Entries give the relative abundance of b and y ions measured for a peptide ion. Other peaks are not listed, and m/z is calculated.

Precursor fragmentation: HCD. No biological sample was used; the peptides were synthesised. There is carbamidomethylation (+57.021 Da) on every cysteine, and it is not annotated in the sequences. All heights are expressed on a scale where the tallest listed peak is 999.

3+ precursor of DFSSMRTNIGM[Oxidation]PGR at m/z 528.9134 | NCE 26
pk 661.819 999 (y12++); pk 618.303 205 (y11++); pk 263.103 110 (b2); pk 533.250 87 (y5); pk 574.787 59 (y10++)
pk 329.193 59 (y3); pk 509.267 34 (y9++); pk 939.399 33 (b8); pk 175.119 13 (y1); pk 677.300 12 (b12++)
pk 735.353 12 (y13++); pk 350.135 10 (b3)

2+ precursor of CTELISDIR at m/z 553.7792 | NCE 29
pk 288.203 999 (y2); pk 845.473 929 (y7); pk 603.346 738 (y5); pk 716.430 629 (y6); pk 490.262 611 (y4)
pk 391.128 484 (b3); pk 262.086 387 (b2); pk 504.212 278 (b4); pk 946.520 208 (y8); pk 175.119 102 (y1)
pk 403.230 66 (y3); pk 617.296 44 (b5)

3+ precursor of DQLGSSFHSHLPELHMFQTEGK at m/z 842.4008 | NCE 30
pk 244.093 999 (b2); pk 1085.013 761 (y19++); pk 1316.630 450 (y11); pk 1141.555 395 (y20++); pk 658.819 338 (y11++)
pk 709.352 276 (y6); pk 840.392 275 (y7); pk 977.451 255 (y8); pk 1056.502 226 (y18++); pk 204.134 219 (y2)
pk 1209.565 200 (b11); pk 895.936 199 (y15++); pk 147.113 167 (y1); pk 1012.986 85 (y17++); pk 959.422 84 (b9)
pk 434.225 84 (y4); pk 827.406 79 (y14++); pk 1096.481 74 (b10); pk 357.177 71 (b3); pk 545.771 68 (y9++)
pk 715.361 66 (y12++); pk 489.229 64 (y8++); pk 843.405 63 (b15++); pk 562.283 60 (y5)

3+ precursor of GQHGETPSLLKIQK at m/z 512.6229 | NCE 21
pk 675.891 999 (y12++); pk 607.361 730 (y11++); pk 463.805 418 (y8++); pk 186.087 332 (b2); pk 454.217 324 (b9++)
pk 323.146 323 (b3); pk 516.350 255 (y4); pk 695.378 253 (b13++); pk 629.434 230 (y5); pk 610.258 221 (b6)
pk 147.113 219 (y1); pk 742.519 192 (y6); pk 371.763 122 (y6++)

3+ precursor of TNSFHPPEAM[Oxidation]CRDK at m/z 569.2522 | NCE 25
pk 745.829 999 (y12++); pk 560.250 797 (y9++); pk 216.098 321 (b2); pk 628.779 315 (y10++); pk 802.851 224 (y13++)
pk 702.313 204 (y11++); pk 398.676 135 (y6++); pk 587.257 93 (b5); pk 1119.492 78 (y9); pk 780.322 71 (b13++)
pk 303.130 68 (b3); pk 147.113 60 (y1); pk 910.405 49 (b8); pk 578.271 33 (y4); pk 511.723 27 (y8++)
pk 796.344 25 (y6); pk 1022.439 22 (y8); pk 684.310 22 (b6); pk 725.307 19 (y5); pk 363.157 19 (y5++)

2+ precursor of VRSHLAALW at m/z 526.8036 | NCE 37
pk 332.698 999 (b6++); pk 735.426 639 (b7); pk 480.268 558 (b4); pk 297.180 511 (b5++); pk 368.217 424 (b7++)
pk 205.097 357 (y1); pk 664.389 230 (b6); pk 848.510 141 (b8); pk 318.181 126 (y2); pk 593.352 113 (b5)
pk 240.638 82 (b4++); pk 343.209 12 (b3); pk 424.759 11 (b8++); pk 710.398 7 (y6)

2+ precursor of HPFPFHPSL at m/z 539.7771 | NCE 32
pk 110.071 999 (imm H); pk 316.187 640 (y3); pk 382.187 433 (b3); pk 235.119 401 (b2); pk 697.367 384 (y6)
pk 626.309 342 (b5); pk 763.367 257 (b6); pk 941.488 222 (y8); pk 844.435 133 (y7); pk 219.134 123 (y2)
pk 474.230 110 (b8++); pk 453.246 92 (y4); pk 471.248 89 (y8++); pk 132.102 36 (y1); pk 430.714 15 (b7++)

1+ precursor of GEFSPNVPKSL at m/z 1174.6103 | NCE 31
pk 444.282 999 (y4); pk 731.336 621 (b7); pk 754.446 437 (y7); pk 632.267 165 (b6); pk 543.350 163 (y5)
pk 1043.516 159 (b10); pk 421.172 100 (b4); pk 841.478 93 (y8); pk 347.229 89 (y3); pk 988.546 86 (y9)
pk 334.140 62 (b3)

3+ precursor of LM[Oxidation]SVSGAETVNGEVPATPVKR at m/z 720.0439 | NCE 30
pk 768.473 999 (y7); pk 856.452 402 (y17++); pk 949.503 374 (y19++); pk 384.740 364 (y7++); pk 261.127 193 (b2)
pk 499.335 154 (y4); pk 867.541 134 (y8); pk 1167.648 122 (y11); pk 1053.605 115 (y10); pk 348.159 102 (b3)
pk 175.119 96 (y1); pk 892.408 95 (b9); pk 905.987 84 (y18++); pk 812.936 70 (y16++); pk 784.426 62 (y15++)
pk 447.227 51 (b4)

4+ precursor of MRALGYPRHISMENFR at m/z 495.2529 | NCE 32
pk 541.787 999 (b9++); pk 565.273 452 (y4); pk 643.825 382 (y10++); pk 428.233 378 (b11+++); pk 696.313 354 (y5)
pk 783.345 310 (y6); pk 473.258 302 (b8++); pk 436.230 297 (y3); pk 529.292 280 (b5); pk 641.846 266 (b11++)
pk 598.329 145 (b10++); pk 175.119 116 (y1); pk 322.187 90 (y2); pk 707.366 87 (b12++); pk 692.355 76 (b6)
pk 361.527 61 (b9+++); pk 771.887 44 (b13++); pk 753.867 43 (y12++); pk 945.509 34 (b8); pk 359.186 27 (b3)
pk 471.913 25 (b12+++); pk 514.927 24 (b13+++); pk 288.149 22 (b2); pk 348.660 21 (y5++); pk 429.552 21 (y10+++)
pk 595.298 20 (y9++); pk 896.429 17 (y7); pk 399.222 16 (b10+++); pk 1033.488 16 (y8); pk 828.909 12 (b14++)
pk 392.176 12 (y6++); pk 346.681 9 (b6++)

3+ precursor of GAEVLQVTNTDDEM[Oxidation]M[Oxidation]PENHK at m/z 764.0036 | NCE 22
pk 967.417 999 (y16++); pk 910.875 891 (y15++); pk 797.311 713 (y13++); pk 846.846 641 (y14++); pk 357.177 510 (b4)
pk 258.108 475 (b3); pk 470.261 314 (b5); pk 1016.951 226 (y17++); pk 129.066 165 (b2); pk 697.388 158 (b7)
pk 746.788 153 (y12++); pk 598.320 115 (b6); pk 1081.472 84 (y18++); pk 689.766 63 (y11++); pk 624.310 60 (y5)
pk 147.113 47 (y1); pk 581.729 28 (y9++); pk 398.215 25 (y3)